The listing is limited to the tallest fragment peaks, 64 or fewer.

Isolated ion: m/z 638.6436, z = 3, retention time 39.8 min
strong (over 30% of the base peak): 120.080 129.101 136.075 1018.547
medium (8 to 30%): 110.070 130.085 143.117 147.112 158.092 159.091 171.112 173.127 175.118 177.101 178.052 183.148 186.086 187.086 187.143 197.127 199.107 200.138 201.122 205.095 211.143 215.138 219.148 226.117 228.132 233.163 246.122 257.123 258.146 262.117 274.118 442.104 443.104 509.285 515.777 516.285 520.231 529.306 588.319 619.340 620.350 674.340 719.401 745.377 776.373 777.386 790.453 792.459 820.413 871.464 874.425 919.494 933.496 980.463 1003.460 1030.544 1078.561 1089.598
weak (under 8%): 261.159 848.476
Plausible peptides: {"LGDYAITEAGFGSDLGAEK": 0.90}
Modifications: none; Formula: C84H128N20O31; Intensity explained: 29%; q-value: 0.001; Observed mass: 1912.909 Da
Fragment annotation: immonium F 120.080, y1-H2O 129.101, y1-NH3 130.085, immonium Y 136.075, a2 143.117, y1 147.112, b2 171.112, a3 258.146, int. GFG 262.117, b5 520.231, y8 776.373, y10 980.463
Likely also present: NAAVEAVFALNR, 2+, precursor 637.85. Ions: y1 175.118, b2 186.086, b3 257.123, y5 620.350, y7 790.453, y8 919.494, y10 1089.598

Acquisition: The sample: organism: human gut metagenome; material: feces (ex vivo cultured gut microbiota). Digestion was done with trypsin. Tandem mass spectra were obtained on Orbitrap Exploris 480 by means of HCD fragmentation.